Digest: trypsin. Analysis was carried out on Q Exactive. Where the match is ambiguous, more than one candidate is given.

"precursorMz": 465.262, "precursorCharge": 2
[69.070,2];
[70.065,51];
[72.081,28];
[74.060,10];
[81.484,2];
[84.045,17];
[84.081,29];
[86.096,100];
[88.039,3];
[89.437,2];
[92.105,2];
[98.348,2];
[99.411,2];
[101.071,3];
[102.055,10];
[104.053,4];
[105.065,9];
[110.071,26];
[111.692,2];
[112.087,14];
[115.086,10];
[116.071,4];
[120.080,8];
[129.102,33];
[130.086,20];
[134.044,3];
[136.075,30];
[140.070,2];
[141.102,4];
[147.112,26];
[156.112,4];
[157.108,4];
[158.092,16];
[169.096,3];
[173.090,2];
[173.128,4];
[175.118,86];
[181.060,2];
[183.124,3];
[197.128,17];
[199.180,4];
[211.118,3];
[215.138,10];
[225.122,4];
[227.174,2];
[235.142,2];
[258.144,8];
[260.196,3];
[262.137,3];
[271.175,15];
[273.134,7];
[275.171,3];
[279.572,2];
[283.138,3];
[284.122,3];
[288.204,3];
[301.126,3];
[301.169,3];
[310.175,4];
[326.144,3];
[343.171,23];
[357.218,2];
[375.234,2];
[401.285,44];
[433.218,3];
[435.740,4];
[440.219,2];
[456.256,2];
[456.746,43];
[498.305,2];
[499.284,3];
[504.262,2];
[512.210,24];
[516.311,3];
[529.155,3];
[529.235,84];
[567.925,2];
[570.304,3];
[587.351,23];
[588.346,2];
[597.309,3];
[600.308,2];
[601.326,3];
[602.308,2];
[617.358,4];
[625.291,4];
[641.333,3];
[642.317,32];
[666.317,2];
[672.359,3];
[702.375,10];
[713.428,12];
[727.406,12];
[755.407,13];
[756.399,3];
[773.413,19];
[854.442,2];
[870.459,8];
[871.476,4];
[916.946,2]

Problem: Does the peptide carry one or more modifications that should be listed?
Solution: Yes, namely deamidation on N5.

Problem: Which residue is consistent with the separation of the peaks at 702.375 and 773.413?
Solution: The peaks are 71.038 apart, matching alanine (A) with residue mass 71.037.

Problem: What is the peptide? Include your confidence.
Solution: RADAN[Deamidated]ILR
Probability: 0.99

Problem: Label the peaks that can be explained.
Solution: 86.096 Imm-L/I, 88.039 Imm-D, 112.087 Imm-R-NH3, 157.108 y1-H2O, 158.092 y1-NH3, 175.118 y1, 199.180 int(IL-CO), 211.118 b2-NH3, 227.174 int(IL), 271.175 y2-NH3, 288.204 y2, 326.144 b3-NH3, 343.171 b3, 401.285 y3, 456.256 precursor-H2O^2, 456.746 precursor-NH3^2, 498.305 y4-H2O, 499.284 y4-NH3, 512.210 b5-NH3, 516.311 y4, 529.235 b5, 587.351 y5, 625.291 b6-NH3, 642.317 b6, 702.375 y6, 727.406 a7, 755.407 b7, 773.413 y7